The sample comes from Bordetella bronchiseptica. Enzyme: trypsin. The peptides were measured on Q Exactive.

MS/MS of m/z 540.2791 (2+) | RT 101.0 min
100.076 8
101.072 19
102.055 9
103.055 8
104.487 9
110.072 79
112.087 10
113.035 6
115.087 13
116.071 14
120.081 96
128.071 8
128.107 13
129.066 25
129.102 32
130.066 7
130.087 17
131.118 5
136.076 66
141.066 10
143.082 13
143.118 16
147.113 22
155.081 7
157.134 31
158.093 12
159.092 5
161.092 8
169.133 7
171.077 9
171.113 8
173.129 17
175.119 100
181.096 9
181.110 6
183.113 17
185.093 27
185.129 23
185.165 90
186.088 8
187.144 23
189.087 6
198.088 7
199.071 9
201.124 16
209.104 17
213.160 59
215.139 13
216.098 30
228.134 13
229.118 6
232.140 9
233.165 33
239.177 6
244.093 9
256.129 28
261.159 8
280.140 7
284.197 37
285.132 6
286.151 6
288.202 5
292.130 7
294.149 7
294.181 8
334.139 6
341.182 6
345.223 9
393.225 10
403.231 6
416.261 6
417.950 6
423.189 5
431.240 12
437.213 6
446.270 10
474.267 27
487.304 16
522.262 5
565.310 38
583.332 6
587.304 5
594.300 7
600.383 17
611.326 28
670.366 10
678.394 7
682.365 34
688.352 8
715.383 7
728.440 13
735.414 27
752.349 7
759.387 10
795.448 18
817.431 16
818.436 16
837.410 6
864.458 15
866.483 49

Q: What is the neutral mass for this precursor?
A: 1078.544 Da [(m/z − 1.00728) × 2].

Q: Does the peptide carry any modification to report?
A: Modifications to report: none.

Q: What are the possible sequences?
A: TNEGLGYLGR (99%)

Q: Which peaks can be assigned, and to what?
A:
175.119 → y1
136.076 → immonium Y
565.310 → y5
216.098 → b2
735.414 → y7
864.458 → y8
158.093 → y1-NH3
112.087 → immonium R-NH3
102.055 → immonium E
345.223 → y3
232.140 → y2
199.071 → b2-NH3
678.394 → y6
198.088 → b2-H2O
Looks chimeric with: LVALAHALDR, 2+, precursor 539.82. Ions: b2 213.160, b3 284.197, y3 403.231, y4 474.267, y5 611.326, y6 682.365, y7 795.448, y8 866.483